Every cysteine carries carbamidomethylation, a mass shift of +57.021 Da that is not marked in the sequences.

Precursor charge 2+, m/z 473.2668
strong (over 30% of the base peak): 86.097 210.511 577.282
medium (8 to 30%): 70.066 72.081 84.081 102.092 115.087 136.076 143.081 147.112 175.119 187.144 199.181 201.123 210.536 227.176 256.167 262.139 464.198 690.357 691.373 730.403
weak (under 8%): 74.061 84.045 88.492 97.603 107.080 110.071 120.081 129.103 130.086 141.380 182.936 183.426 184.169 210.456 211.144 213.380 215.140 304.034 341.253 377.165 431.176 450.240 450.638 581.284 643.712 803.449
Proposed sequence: AALILSDDK [0.99]
PTMs: none | Elemental formula: C41H72N10O15 | Monoisotopic mass: 944.5179 Da | Mass error: +1.3 ppm | Intensity explained: 54% | Bond coverage: 7 of 8 | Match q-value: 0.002 | Protein match: Ribosomal protein RPP1 (RPP1, A0A125YWZ2) | Position in protein: 83-91 | Protein's organism: Toxoplasma gondii | Neutral mass: 944.519 Da
Matched peaks: 84.081 (Imm-K-NH3), 86.097 (Imm-L/I), 115.087 (a2), 129.103 (y1-H2O), 130.086 (y1-NH3), 143.081 (b2), 147.112 (y1), 199.181 (int LI-CO), 201.123 (int LS), 227.176 (int LI), 256.167 (b3), 262.139 (y2), 377.165 (y3), 431.176 (int LSDD), 464.198 (y4), 577.282 (y5), 803.449 (y7)

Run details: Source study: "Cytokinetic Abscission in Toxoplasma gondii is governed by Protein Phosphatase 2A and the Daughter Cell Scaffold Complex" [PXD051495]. Sample from Toxoplasma gondii. enzyme=trypsin. Which instrument? Q Exactive HF.